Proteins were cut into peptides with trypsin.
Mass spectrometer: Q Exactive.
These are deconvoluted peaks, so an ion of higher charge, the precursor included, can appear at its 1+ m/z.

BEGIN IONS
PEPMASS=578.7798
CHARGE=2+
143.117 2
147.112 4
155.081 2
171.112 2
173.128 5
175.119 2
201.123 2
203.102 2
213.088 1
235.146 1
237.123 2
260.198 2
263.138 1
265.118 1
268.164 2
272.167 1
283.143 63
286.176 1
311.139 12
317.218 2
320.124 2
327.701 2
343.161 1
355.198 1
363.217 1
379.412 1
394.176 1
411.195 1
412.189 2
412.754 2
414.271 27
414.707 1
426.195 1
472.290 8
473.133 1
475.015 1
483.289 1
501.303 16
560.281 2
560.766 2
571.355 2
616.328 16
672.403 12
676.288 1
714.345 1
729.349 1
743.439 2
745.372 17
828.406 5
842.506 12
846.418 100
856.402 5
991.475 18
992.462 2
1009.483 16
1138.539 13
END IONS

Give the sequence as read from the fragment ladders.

The 2+ precursor at m/z 578.7798 corresponds to a neutral mass of 1155.545 Da.

Start at 19.018 (water plus a proton) and follow the y series from the C-terminus:
y1 147.112: +128.094 = K
y2 260.198: +113.086 = L/I
y3 317.218: +57.020 = G
y4 414.271: +97.053 = P
y5 501.303: +87.032 = S
y6 616.328: +115.025 = D
y7 745.372: +129.044 = E
y8 846.418: +101.046 = T
y9 1009.483: +163.065 = Y
The gap from the last y ion to the whole peptide (MH+) is 147.07, which corresponds to F

Stepping through the b ions from the N-terminus, beginning from a proton (1.007):
b2 311.139: +310.132 = a gap, perhaps F + Y
b3 412.189: +101.050 = T

Record: peptide FYTEDSPGLK, matched; mass 1155.545 Da, calculated. The masses do not tell L from I, so that choice is not read from the ladders.

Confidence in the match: secure, 99%
Peak labels:
ion	m/z
y8	846.418
a2	283.143
y4	414.271
y9-H2O	991.475
y7	745.372
y5	501.303
y9	1009.483
y6	616.328
b2	311.139
y8-H2O	828.406
y1	147.112
internal GL	171.112
internal PGL	268.164
internal YT-CO	237.123
y3	317.218
internal GL-CO	143.117
y2	260.198
internal PG	155.081
y9-NH3	992.462
b3	412.189
y8-H2O++	414.707
y5-H2O	483.289
b3-H2O	394.176
internal YT	265.118
internal SPGL	355.198